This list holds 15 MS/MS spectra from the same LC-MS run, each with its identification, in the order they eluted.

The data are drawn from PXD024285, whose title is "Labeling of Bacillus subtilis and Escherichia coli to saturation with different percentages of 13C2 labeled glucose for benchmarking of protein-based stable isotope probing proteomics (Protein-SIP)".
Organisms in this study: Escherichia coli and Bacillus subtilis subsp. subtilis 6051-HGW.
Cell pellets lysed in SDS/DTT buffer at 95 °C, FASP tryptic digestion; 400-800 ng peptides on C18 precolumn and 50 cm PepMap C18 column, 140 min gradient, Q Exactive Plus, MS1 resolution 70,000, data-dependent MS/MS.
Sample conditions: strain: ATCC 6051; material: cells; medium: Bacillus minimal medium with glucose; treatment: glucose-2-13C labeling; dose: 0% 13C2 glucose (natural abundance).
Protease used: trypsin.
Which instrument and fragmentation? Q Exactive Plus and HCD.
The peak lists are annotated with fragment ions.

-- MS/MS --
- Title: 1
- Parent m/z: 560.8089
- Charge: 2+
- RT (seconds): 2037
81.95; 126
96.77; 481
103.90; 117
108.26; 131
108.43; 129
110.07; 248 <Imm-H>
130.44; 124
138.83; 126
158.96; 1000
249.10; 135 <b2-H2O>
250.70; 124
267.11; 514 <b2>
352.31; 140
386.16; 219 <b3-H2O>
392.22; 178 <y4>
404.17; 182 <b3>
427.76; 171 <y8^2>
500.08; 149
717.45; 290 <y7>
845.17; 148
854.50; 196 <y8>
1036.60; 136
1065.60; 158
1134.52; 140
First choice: EHHVILSGTK (0.90)
PTMs: none
Error: -0.4 ppm
Cleavages seen: 3 of 9
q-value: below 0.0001

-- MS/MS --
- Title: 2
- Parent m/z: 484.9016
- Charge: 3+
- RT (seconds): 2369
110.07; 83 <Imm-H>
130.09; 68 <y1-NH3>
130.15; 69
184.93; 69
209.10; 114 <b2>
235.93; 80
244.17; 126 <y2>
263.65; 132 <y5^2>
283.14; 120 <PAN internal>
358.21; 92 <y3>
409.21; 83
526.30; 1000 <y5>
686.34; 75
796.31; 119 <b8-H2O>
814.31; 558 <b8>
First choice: HAMGTSDNIPANPK (0.90)
PTMs: none
Error: +0.2 ppm
Cleavages seen: 5 of 13
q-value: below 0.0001

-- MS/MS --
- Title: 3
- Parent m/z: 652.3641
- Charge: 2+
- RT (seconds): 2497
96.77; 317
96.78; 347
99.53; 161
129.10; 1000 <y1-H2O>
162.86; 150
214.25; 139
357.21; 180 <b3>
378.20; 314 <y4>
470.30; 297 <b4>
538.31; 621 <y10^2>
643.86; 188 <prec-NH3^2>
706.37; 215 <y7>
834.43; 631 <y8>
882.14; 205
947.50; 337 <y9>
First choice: LDKLQSQISSGK (0.90)
PTMs: none
Error: -0.5 ppm
Cleavages seen: 5 of 11
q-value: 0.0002

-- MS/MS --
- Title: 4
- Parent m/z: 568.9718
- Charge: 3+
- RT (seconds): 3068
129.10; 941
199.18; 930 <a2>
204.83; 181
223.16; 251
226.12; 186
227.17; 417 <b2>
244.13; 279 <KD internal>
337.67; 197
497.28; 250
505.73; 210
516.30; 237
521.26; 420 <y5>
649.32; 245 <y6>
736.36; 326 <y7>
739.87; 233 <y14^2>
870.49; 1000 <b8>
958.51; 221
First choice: LLLKDGTEVSQDKTSA (0.90)
PTMs: none
Error: -0.3 ppm
Cleavages seen: 5 of 15
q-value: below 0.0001

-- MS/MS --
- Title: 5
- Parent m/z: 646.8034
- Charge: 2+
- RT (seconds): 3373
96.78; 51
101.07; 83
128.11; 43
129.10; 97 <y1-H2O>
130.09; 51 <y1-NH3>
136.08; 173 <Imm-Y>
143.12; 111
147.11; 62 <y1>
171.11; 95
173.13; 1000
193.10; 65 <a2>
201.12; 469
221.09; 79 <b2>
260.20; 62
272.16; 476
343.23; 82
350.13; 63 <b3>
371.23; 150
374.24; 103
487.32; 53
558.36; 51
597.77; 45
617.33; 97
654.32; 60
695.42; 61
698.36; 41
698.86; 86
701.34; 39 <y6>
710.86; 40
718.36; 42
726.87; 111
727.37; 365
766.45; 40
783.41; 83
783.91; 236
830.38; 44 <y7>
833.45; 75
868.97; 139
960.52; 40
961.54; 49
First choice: YGELENPEDVK (0.90)
PTMs: none
Error: -0.7 ppm
Cleavages seen: 5 of 10
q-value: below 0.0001
Probably mixed in: TVAVIGYGSQGHAHALNLK/3 at m/z 646.02, with b2 201.12, y2 260.20, b3 272.16, b4 371.23, y3 374.24, y4 487.32, y5 558.36

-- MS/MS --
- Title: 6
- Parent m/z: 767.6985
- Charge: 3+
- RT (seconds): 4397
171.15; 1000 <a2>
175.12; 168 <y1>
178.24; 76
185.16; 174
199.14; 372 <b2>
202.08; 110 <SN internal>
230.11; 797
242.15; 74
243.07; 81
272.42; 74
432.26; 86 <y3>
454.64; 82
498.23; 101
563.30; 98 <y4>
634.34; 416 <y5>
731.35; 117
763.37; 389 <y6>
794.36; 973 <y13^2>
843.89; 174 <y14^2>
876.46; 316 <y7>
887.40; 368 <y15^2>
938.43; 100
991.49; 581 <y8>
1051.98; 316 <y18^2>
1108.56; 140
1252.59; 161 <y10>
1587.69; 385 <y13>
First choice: VVSNQSVGYDNFDIEAMKER (0.99)
PTMs: none
Error: -0.3 ppm
Cleavages seen: 12 of 19
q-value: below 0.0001

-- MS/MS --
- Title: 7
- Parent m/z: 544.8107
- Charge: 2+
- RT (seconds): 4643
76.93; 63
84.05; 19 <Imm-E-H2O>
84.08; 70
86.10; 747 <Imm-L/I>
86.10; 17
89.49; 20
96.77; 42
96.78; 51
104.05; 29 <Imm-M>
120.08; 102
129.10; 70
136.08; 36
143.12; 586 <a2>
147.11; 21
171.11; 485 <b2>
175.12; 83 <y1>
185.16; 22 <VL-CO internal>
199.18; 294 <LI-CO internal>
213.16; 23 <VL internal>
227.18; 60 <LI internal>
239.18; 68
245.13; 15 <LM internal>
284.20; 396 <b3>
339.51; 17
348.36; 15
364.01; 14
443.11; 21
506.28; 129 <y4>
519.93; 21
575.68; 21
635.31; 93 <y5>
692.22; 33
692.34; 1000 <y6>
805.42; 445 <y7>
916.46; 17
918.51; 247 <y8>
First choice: AVLIGESLMR (0.99)
PTMs: none
Error: +0.8 ppm
Cleavages seen: 6 of 9
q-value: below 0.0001

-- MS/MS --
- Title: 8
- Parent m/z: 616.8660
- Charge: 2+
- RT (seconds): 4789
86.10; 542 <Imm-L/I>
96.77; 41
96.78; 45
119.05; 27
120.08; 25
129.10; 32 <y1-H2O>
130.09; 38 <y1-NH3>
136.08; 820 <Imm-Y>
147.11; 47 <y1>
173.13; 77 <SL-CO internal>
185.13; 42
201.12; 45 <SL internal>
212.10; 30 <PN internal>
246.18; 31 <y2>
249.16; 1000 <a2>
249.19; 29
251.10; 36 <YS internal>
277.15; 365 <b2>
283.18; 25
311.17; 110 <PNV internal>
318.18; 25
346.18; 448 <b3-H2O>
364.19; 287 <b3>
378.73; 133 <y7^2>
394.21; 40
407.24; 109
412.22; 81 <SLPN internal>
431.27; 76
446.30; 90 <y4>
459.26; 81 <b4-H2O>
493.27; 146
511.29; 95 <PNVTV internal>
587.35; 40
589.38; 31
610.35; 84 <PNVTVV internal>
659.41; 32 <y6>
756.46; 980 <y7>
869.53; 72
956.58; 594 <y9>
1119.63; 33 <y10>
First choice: LYSLPNVTVVK (0.99)
PTMs: none
Error: -0.1 ppm
Cleavages seen: 8 of 10
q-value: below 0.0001

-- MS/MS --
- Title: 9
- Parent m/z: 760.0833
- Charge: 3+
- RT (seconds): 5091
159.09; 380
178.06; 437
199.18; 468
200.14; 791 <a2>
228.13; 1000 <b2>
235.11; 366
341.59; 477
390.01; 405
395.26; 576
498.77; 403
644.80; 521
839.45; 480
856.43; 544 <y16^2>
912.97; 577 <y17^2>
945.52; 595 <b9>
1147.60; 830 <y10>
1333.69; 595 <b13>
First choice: QVIIIGSSFSVSDSVENQIKK (0.90)
PTMs: none
Error: +2.8 ppm
Cleavages seen: 6 of 20
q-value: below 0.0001

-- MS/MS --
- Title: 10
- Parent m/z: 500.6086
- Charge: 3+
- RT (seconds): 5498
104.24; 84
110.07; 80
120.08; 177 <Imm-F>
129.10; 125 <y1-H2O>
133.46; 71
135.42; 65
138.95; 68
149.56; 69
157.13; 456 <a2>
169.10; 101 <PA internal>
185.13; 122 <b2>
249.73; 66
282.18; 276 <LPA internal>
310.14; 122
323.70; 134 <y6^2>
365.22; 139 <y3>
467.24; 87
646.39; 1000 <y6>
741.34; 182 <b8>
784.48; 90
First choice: ALGGDPETLPAIFAK (0.90)
PTMs: none
Error: +0.5 ppm
Cleavages seen: 4 of 14
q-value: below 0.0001

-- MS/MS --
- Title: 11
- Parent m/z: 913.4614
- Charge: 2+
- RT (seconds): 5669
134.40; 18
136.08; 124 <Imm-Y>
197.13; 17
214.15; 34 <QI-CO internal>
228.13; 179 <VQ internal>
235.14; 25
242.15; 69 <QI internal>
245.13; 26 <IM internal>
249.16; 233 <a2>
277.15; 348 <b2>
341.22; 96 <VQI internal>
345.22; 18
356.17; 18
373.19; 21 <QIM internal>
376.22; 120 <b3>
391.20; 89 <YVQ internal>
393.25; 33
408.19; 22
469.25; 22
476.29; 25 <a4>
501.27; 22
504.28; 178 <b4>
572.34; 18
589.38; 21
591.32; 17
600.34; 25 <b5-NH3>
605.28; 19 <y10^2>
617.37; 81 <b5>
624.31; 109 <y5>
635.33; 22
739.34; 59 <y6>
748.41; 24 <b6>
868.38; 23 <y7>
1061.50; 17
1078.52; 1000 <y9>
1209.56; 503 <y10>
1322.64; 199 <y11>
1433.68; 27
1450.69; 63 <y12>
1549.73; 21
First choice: LYVQIMPLEDANTYR (0.99)
PTMs: none
Error: +0.1 ppm
Cleavages seen: 8 of 14
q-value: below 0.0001

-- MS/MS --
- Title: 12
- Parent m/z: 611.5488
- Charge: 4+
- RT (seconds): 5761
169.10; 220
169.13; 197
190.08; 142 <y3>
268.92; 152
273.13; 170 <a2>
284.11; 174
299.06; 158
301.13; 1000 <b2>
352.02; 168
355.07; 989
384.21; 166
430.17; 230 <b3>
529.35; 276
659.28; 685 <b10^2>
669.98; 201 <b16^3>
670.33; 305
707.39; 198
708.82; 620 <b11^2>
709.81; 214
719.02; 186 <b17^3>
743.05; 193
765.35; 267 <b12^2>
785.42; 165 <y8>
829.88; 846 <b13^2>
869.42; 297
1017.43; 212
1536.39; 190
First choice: YHEVELC[Carbamidomethyl]DRDVIEIVHFVGGG (0.90)
PTMs: carbamidomethylation on C7
Error: +0.9 ppm
Cleavages seen: 9 of 20
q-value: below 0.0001

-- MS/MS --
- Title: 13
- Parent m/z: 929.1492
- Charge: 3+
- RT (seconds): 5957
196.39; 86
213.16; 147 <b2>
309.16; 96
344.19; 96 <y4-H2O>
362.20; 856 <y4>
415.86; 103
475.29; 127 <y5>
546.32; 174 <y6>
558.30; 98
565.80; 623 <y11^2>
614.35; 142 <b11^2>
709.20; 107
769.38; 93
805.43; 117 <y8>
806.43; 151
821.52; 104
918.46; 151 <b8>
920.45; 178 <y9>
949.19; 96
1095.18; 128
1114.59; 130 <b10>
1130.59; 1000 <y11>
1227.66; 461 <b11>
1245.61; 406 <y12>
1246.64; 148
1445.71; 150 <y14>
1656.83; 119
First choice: VISEETKMPVLIAEDPLDC[Carbamidomethyl]VAIGTGK (0.90)
PTMs: carbamidomethylation on C19
Error: -1.1 ppm
Cleavages seen: 12 of 25
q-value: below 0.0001

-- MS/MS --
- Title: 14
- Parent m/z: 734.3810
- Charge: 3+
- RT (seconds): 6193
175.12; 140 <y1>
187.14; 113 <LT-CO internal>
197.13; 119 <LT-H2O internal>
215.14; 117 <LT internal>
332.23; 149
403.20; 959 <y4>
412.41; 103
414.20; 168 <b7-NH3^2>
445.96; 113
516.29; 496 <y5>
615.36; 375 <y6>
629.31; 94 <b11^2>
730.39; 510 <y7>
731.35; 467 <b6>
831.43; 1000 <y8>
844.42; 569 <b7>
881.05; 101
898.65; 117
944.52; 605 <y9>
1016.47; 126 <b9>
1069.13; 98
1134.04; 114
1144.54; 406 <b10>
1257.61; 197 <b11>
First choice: KEDC[Carbamidomethyl]VVIGDQLLTDVLGGNR (0.99)
PTMs: carbamidomethylation on C4
Error: +2.4 ppm
Cleavages seen: 11 of 19
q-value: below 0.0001

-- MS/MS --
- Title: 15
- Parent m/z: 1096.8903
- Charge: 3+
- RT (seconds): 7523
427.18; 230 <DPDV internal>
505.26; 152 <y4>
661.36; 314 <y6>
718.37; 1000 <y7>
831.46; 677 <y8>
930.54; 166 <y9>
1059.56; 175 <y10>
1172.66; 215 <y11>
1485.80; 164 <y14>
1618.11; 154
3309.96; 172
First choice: EVLTTEVYDVIDDPDVDVVIEVIGGVEQTK (0.90)
PTMs: none
Error: -1.7 ppm
Cleavages seen: 8 of 29
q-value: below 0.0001